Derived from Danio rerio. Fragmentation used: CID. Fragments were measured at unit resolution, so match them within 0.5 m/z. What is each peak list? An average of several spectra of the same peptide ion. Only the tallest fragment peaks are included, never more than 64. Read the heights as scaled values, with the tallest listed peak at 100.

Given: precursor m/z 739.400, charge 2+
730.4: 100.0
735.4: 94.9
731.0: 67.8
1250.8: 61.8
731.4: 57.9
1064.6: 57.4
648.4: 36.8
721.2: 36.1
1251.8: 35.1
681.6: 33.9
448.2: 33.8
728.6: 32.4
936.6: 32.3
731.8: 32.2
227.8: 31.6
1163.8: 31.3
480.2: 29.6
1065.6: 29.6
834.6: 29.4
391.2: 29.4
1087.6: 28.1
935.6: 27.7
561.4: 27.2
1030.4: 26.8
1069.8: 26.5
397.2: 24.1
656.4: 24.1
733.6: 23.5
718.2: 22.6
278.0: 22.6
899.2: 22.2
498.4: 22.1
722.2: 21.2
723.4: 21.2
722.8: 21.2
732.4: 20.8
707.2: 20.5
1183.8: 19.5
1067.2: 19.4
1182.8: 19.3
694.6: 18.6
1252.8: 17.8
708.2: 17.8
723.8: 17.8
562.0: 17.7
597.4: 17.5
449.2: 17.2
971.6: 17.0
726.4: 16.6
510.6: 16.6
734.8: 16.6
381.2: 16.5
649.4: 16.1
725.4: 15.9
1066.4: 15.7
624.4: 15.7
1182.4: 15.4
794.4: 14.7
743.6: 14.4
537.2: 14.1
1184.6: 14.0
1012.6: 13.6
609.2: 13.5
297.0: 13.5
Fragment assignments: y2 (278.0), y3 (391.2), b4-NH3 (397.2), y4 (448.2), y5 (561.4), y6 (648.4), y6 iso1 (649.4), b7-H2O (725.4), b7-NH3 (726.4), prec-H2O(2+) (730.4), y7 (735.4), b7 (743.6), y8 (834.6), y9 (935.6), b10-H2O (1012.6), b10 (1030.4), y10 (1064.6), y10 iso1 (1065.6), b11 (1087.6), y11 (1163.8), b12-H2O (1182.8), y12 (1250.8), y12 iso1 (1251.8)
Peptide: VQSVETVSSLGIMK
Estimated confidence: 0.99
Other contenders: none close
Mods: none | Calculated mass: 1476.7858 Da | Explained intensity: 46% | Cleavages seen: 11 of 13